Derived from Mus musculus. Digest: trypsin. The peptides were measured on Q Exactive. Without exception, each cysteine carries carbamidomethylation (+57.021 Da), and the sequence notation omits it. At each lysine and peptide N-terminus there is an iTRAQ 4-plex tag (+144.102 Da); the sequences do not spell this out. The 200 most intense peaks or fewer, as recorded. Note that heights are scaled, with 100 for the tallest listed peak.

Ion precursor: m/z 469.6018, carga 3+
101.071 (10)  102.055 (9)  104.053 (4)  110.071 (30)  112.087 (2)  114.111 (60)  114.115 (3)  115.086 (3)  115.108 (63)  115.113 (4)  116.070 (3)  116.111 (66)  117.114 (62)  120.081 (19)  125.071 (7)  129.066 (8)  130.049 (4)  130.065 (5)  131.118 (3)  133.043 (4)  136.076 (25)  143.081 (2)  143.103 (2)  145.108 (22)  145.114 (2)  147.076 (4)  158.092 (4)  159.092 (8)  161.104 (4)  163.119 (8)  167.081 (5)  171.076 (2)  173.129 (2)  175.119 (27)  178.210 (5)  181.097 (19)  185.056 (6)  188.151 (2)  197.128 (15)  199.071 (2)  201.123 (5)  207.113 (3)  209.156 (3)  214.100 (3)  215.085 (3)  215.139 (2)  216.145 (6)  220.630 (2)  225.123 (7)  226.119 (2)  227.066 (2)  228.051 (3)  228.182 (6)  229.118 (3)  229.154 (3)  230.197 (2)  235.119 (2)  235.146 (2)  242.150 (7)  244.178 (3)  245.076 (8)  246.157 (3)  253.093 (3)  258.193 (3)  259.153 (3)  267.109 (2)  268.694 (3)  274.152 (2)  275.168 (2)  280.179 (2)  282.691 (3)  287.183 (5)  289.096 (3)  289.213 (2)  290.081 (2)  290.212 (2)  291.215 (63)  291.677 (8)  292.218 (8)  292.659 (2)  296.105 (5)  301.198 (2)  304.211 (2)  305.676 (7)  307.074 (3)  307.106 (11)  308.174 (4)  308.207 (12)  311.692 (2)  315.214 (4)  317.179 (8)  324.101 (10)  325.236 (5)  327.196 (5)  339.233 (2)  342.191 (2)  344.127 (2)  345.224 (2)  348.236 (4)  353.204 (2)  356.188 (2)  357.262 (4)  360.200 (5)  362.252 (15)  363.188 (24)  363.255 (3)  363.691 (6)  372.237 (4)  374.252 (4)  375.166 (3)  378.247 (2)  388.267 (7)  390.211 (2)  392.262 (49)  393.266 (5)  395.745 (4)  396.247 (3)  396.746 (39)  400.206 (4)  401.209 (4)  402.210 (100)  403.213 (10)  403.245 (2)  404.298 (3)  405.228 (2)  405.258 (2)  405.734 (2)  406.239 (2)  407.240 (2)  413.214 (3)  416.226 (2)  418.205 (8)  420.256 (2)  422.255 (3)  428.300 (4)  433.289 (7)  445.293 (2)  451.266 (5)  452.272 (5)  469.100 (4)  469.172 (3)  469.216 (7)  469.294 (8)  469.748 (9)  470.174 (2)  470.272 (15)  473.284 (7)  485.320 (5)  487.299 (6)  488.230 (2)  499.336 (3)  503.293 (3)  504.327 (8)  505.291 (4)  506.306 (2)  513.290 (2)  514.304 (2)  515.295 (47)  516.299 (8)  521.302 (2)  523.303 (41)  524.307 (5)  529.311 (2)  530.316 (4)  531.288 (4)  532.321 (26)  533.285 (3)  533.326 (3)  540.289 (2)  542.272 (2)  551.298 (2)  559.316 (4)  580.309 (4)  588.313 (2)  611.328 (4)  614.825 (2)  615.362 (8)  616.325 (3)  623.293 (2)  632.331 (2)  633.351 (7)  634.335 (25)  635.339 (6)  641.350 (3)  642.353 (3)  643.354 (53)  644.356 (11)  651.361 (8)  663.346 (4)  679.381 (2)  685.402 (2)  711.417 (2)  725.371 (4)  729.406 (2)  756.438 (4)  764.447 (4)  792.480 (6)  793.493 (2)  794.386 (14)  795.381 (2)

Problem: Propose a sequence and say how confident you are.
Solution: AADLQIQMTK, firm

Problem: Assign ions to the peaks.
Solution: 101.071 imm(Q), 104.053 imm(M), 114.111 reporter ion, 114.115 reporter ion, 115.108 reporter ion, 115.113 reporter ion, 116.111 reporter ion, 117.114 reporter ion, 145.108 tag ion, 188.151 a1, 216.145 b1, 287.183 b2, 291.215 y1, 292.218 y1 iso1, 317.179 y4-H2O(2+), 374.252 y2-H2O, 392.262 y2, 393.266 y2 iso1, 402.210 b3, 403.213 b3 iso1, 487.299 a4, 503.293 y7(2+), 505.291 y3-H2O, 515.295 b4, 516.299 b4 iso1, 523.303 y3, 524.307 y3 iso1, 615.362 a5, 633.351 y4-H2O, 634.335 y4-NH3, 635.339 y4-NH3 iso1, 643.354 b5, 644.356 b5 iso1, 651.361 y4, 756.438 b6, 764.447 y5

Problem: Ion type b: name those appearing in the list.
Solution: b1, b2, b3, b4, b5 and b6.

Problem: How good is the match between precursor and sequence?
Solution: Using the theoretical m/z of 469.6020, one obtains an error of -0.5 ppm.